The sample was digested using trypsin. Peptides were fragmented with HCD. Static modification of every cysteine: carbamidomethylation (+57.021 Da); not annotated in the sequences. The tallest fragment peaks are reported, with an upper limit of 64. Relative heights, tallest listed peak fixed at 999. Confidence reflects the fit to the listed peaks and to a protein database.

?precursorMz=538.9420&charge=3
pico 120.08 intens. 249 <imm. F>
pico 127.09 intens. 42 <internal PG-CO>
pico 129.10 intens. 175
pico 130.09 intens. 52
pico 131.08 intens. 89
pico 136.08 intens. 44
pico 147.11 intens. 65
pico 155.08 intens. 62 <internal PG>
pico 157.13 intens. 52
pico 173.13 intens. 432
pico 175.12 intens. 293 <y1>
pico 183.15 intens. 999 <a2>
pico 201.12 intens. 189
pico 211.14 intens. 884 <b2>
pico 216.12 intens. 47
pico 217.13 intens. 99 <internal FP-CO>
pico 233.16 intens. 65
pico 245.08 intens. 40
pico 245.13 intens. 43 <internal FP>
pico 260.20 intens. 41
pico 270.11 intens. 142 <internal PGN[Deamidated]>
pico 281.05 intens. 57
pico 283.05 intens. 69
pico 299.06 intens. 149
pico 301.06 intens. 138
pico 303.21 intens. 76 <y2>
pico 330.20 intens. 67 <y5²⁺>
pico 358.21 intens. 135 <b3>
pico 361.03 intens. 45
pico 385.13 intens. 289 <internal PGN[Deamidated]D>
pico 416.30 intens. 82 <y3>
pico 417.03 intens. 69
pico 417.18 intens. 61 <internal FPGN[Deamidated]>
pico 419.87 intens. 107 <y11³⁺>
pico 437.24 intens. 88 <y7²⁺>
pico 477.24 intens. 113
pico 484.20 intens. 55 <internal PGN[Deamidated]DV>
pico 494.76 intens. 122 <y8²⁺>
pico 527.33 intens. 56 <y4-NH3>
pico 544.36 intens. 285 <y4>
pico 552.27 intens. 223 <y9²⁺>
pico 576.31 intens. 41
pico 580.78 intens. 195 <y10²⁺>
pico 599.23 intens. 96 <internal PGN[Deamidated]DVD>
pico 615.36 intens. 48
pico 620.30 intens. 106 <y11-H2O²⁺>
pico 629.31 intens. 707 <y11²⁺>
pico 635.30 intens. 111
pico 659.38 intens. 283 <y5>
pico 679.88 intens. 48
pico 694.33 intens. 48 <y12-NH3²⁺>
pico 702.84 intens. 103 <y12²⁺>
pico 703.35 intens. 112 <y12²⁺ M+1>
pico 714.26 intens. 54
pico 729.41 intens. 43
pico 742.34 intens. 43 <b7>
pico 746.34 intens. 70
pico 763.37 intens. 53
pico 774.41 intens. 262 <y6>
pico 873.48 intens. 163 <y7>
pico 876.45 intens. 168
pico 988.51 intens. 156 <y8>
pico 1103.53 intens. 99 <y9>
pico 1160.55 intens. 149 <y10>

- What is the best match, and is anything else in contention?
  PLFPGN[Deamidated]DVDDQLKR
Confidence: 0.99